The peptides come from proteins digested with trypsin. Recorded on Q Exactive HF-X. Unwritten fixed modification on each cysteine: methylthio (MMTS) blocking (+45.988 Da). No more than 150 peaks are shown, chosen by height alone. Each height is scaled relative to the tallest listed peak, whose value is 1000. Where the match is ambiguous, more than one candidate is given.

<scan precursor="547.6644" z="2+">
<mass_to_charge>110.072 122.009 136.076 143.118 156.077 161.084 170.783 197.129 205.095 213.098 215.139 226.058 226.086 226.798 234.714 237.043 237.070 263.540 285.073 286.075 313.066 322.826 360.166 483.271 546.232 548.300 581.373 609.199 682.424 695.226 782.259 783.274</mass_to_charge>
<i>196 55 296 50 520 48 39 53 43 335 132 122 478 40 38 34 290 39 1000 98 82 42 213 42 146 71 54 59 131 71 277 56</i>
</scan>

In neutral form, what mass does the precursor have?
1093.314 Da = 2 × (m/z − 1.00728).

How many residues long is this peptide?
Length: 9 residues.

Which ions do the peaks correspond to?
156.08 = y1, 213.10 = y2, 360.17 = y3, 695.23 = y6, 782.26 = y7, 313.07 = b2, 122.01 = a1, 285.07 = a2, 205.10 = internal-FG, 110.07 = imm H, 136.08 = imm Y, 286.08 = a2 M+1

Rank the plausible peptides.
CYSCGEFGH (high)